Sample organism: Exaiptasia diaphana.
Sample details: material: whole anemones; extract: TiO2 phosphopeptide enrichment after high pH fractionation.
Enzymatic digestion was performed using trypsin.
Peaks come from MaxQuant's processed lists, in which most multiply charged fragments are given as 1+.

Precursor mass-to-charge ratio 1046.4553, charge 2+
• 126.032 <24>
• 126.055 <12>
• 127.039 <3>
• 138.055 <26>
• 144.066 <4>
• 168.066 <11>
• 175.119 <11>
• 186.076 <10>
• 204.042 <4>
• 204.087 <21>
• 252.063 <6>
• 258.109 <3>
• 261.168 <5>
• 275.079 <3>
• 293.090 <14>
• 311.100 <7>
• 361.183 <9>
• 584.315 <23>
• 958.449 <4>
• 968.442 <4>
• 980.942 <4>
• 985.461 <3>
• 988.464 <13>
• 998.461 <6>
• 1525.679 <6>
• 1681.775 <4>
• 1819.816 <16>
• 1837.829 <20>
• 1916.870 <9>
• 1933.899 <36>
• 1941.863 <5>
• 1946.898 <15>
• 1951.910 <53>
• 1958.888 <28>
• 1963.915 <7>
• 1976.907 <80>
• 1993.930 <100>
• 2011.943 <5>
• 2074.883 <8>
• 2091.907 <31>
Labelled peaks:
mz,ion
175.119,y(1) +R
361.183,y(3) +GE
1525.679,y(13)
1681.775,y(14) +R
1837.829,y(16)-H3PO4
1819.816,b(16)-H3PO4
2091.907,p
ID: RSS(ph)RPHSMYVSYAEGER (prob. 45%); alternatively RS(ph)SRPHSMYVSYAEGER (prob. 40%)
The fragments leave the site open.
Taxon: Exaiptasia diaphana | Observed mass: 2090.896 Da